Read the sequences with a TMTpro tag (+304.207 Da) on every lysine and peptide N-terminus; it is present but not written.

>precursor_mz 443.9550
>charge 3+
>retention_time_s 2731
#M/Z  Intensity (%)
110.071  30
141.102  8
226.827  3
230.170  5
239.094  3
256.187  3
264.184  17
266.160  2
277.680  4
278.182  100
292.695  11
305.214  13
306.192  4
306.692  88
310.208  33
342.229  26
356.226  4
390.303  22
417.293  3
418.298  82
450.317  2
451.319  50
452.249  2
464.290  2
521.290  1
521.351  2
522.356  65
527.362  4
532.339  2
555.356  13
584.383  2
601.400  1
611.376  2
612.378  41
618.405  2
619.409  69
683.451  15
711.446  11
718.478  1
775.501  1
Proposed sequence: IHGVPAK
Match confidence: firm
PTMs: only the fixed ones; Formula: C49[13C]14H106N12[15N]4O14; Calculated monoisotopic mass: 1328.8426 Da; Precursor error: +0.5 ppm; Intensity explained: 86%; Protein: Cell division inhibitor SULA (sulA, Q6ML18); Protein's organism: Bdellovibrio bacteriovorus; Neutral mass: 1328.843 Da
Peak identities: 110.071 = imm H, 278.182 = b2^2, 305.214 = intact tag, 306.692 = b3^2, 310.208 = y3^2, 356.226 = b4^2, 390.303 = a1, 418.298 = b1, 451.319 = y1, 522.356 = y2, 527.362 = a2, 555.356 = b2, 584.383 = a3, 601.400 = y3-H2O, 612.378 = b3, 619.409 = y3, 683.451 = a4, 711.446 = b4, 718.478 = y4, 775.501 = y5

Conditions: The sample was taken from Bdellovibrio bacteriovorus HD100. Sample details: strain: HD100 and K-12 MG1655; material: cell pellet; genotype: wild type; medium: Ca/HEPES buffer. Enzyme: trypsin. What were the spectra measured on? Orbitrap Fusion Lumos.